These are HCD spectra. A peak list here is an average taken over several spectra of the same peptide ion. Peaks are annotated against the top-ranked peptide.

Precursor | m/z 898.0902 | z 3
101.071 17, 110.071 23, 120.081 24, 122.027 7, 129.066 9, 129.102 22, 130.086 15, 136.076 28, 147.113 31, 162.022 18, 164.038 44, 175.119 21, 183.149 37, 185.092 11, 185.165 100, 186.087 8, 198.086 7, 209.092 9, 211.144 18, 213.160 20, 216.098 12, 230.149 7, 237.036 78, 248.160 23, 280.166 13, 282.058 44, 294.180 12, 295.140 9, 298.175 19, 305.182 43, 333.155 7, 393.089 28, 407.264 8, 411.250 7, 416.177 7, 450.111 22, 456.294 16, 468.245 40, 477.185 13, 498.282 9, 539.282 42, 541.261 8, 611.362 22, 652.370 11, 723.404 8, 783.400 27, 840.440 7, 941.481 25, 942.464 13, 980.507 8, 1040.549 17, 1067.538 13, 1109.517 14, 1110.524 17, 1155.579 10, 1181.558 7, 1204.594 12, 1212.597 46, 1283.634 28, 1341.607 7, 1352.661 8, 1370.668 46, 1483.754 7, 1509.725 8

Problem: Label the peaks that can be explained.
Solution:
- 147.11: y1
- 248.16: y2
- 305.18: y3
- 468.25: y4
- 539.28: y5
- 652.37: y6
- 723.40: y7
- 980.51: y9
- 1067.54: y10
- 1204.59: y11
- 1509.73: y14
- 213.16: b2
- 1341.61: b12
- 129.10: y1-H2O
- 130.09: y1-NH3
- 230.15: y2-H2O
- 185.17: a2
- 333.16: internal QGF
- 416.18: internal SEQA
- 101.07: imm. Q
- 110.07: imm. H
- 120.08: imm. F
- 136.08: imm. Y

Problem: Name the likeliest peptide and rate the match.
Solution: VIC(hex)QGFTGSQGTFHSEQAIAYGTK, 99%